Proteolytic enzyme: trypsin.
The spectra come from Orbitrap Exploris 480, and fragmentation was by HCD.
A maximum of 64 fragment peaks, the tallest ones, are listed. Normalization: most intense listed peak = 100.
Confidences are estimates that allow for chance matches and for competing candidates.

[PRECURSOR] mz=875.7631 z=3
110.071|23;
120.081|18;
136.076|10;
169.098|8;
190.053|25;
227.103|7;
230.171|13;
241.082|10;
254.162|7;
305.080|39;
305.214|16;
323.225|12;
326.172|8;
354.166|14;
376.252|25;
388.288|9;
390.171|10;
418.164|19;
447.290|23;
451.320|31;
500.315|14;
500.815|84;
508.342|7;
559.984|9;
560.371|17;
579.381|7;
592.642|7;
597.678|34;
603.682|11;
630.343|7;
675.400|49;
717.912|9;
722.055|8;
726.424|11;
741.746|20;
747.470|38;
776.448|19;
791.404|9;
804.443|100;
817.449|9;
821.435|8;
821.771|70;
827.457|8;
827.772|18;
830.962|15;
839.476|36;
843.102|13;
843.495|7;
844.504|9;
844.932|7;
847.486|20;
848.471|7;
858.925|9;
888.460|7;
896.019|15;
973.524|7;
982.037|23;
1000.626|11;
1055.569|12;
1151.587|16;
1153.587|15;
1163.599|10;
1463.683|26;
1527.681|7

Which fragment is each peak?
- 451.320: y1 +K[TMTpro]
- 508.342: y2 +G
- 579.381: y3 +A
- 747.470: y5 +PA
- 1000.626: y7 +PR
- 500.815: y7 2+
- 888.460: y13 2+
- 190.053: b1 +[Acetyl]-M[Oxidation]
- 305.080: b2 +D
- 418.164: b3 +L
- 726.424: y11-H3PO4 2+
- 839.476: y13-H3PO4 2+
- 896.019: y14-H3PO4 2+
- 982.037: y16-H3PO4 2+
- 1055.569: y17-H3PO4 2+
- 241.082: b2-CH4SO
- 354.166: b3-CH4SO
- 1527.681: b13-H3PO4
- 390.171: a3
- 843.102: prec-H3PO4 3+
- 326.172: int DLP
- 120.081: immonium F
- 305.214: cleaved tag

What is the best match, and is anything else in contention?
[Acetyl]-M[Oxidation]DLFGDLPEPERS[Phospho]PRPAAGK[TMTpro], 99%

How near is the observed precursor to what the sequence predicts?
Theoretical m/z 875.7616; mass error +1.7 ppm.

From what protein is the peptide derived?
Integrin-linked kinase-associated serine/threonine phosphatase 2C (ILKAP, Q9H0C8), residues 1 to 20.

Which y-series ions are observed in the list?
y1, y2, y3, y5, y7 and y13.